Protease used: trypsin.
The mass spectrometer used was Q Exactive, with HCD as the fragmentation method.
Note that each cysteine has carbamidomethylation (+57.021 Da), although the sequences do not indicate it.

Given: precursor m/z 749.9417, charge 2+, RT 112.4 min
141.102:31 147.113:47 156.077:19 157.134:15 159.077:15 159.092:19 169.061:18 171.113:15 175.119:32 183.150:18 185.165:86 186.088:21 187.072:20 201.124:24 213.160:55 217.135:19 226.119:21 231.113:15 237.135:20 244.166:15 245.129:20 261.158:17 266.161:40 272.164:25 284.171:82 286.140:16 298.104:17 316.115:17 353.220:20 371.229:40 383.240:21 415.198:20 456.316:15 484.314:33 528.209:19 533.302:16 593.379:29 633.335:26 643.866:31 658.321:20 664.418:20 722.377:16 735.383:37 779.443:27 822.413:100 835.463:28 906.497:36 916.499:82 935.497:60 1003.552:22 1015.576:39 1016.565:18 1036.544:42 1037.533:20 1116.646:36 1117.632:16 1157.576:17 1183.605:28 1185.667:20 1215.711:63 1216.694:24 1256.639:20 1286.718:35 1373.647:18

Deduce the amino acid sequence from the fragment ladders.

At charge 2+, a precursor m/z of 749.9417 gives a neutral mass of 1497.869 Da.

We read the y series from the C-terminus, starting from water plus a proton (19.018):
y1 147.113: +128.095 = K
y2 284.171: +137.058 = H
y3 383.240: +99.069 = V
y5 593.379: +210.139 = possibly L/I + P (order not shown)
y6 664.418: +71.039 = A
y7 779.443: +115.025 = D
y8 916.499: +137.056 = H
y9 1015.576: +99.077 = V
y11 1185.667: +170.091 = possibly A + V, or G + L/I (order not shown)
y12 1286.718: +101.051 = T
Delta mass, final y ion to intact peptide (MH+): 212.16 = possibly L/I + V (order not shown)

b series from the N-terminal end, starting value H+ (1.007):
b2 213.160: +212.153 = possibly L/I + V (order not shown)
b4 371.229: +158.069 = possibly A + S, or G + T (order not shown)
b5 484.314: +113.085 = L/I
b 835.463: +351.149 = unidentified residues
b 906.497: +71.034 = A
b 1003.552: +97.055 = P
b 1116.646: +113.094 = L/I
b 1215.711: +99.065 = V
Whole peptide (MH+, less water) minus the last b ion: 265.15 = possibly H + K (order not shown)

b 371.229 plus y 1185.667 differs from the neutral mass plus two protons by 57.01 = G

These steps get as far as [212.153 Da]TGLVHDAPLVHK, leaving the gaps open. L stands for leucine or isoleucine, which have the same mass.

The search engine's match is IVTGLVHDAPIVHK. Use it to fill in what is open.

Gap 212.153 -> IV (212.152)
Its calculated mass is 1497.867 Da, and the precursor gives 1497.869.

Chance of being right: 99%
Fragment assignments: 147.113 = y1, 159.077 = int TG, 171.113 = int GL, 185.165 = a2, 187.072 = int DA, 201.124 = int VT, 213.160 = b2, 237.135 = int VH, 266.161 = y2-H2O, 284.171 = y2, 353.220 = b4-H2O, 371.229 = b4, 383.240 = y3, 456.316 = a5, 484.314 = b5, 593.379 = y5, 643.866 = y12++, 664.418 = y6, 779.443 = y7, 835.463 = b8, 906.497 = b9, 916.499 = y8, 1003.552 = b10, 1015.576 = y9, 1116.646 = b11, 1185.667 = y11, 1215.711 = b12, 1286.718 = y12